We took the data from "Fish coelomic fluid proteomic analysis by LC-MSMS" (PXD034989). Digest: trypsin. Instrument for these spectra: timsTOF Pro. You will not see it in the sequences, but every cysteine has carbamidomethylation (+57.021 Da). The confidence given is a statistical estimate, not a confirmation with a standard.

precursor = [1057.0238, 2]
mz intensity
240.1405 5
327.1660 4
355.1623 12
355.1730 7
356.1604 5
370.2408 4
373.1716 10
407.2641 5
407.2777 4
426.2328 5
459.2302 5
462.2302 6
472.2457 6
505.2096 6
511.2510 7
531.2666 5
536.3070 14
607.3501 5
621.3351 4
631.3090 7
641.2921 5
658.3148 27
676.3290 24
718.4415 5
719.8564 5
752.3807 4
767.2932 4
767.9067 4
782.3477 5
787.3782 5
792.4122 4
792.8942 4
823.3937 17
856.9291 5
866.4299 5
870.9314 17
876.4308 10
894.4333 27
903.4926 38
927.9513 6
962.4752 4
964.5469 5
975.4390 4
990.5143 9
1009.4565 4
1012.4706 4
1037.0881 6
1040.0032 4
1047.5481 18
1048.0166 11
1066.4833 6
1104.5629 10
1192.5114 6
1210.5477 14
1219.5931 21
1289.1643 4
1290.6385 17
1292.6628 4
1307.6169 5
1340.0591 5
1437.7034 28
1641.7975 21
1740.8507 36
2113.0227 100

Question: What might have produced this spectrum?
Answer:
1. DASVVGFFADGGSPAQAEFLK 0.90

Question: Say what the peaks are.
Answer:
355.16  b4-H2O
373.17  b4
407.26  y3
472.25  b5
511.25  b6-H2O
536.31  y4
607.35  y5
658.31  b7-H2O
676.33  b7
792.89  y15++
823.39  b8
870.93  y17++
876.43  b9-H2O
894.43  b9
903.49  y8
990.51  y9
1009.46  b10
1047.55  y10
1048.02  p-H2O++
1066.48  b11
1104.56  y11
1192.51  b13-H2O
1210.55  b13
1219.59  y12
1290.64  y13
1437.70  y14
1641.80  y16
1740.85  y17
2113.02  p

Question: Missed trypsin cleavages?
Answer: No missed sites.

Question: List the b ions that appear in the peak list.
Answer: b4, b5, b7, b8, b9, b10, b11 and b13.

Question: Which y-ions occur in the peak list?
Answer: y3, y4, y5, y8, y9, y10, y11, y12, y13, y14, y15, y16 and y17.